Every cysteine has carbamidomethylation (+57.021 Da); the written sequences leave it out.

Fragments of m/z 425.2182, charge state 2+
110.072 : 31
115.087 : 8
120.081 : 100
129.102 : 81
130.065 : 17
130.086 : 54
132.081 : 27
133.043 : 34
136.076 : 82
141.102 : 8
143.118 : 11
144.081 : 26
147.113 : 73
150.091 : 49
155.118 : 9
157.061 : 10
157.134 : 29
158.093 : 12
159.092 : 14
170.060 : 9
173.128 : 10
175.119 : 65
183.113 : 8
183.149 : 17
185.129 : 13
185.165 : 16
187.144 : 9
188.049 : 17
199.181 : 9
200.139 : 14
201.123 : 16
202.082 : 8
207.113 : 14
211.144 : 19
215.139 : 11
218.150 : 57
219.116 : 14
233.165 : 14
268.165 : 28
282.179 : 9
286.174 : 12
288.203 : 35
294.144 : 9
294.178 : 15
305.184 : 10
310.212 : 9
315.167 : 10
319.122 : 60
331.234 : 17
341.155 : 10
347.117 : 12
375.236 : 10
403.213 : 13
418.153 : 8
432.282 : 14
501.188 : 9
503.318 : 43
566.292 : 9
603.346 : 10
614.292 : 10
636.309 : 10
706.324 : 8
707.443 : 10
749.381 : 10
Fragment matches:
129.102: y1-H2O
147.113: y1
319.122: a2
218.150: y2
130.086: y1-NH3
503.318: y5
133.043: a1
268.165: internal-ATI-H2O
331.234: y3
201.123: y2-NH3
159.092: Imm-W
200.139: y2-H2O
432.282: y4
347.117: b2
286.174: internal-ATI
501.188: b4-H2O
418.153: b3
First choice: CWATIAK
Posterior probability: 0.99
Chemical formula: C38H60N10O10S
Monoisotopic mass: 848.4215 Da
Precursor mass error: +0.5 ppm
Intensity explained: 39%
Bond coverage: 5 of 6
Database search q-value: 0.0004
Observed mass: 848.422 Da
Order taken from the database: C1-W2

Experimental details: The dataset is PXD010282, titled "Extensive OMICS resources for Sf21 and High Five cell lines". Organisms in this study: Spodoptera frugiperda and Trichoplusia ni. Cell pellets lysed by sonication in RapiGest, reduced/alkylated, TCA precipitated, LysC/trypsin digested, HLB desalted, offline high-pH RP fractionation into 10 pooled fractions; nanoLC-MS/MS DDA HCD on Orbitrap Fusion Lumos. Recorded for this sample: strain: Sf21; material: cells; extract: tryptic peptides, high pH reversed-phase prefractionated; method: MaxQuant Andromeda peak list, HCD FTMS. The digest was prepared with trypsin. Multiply charged fragments may be listed at their singly charged m/z, since the data were charge-deconvoluted.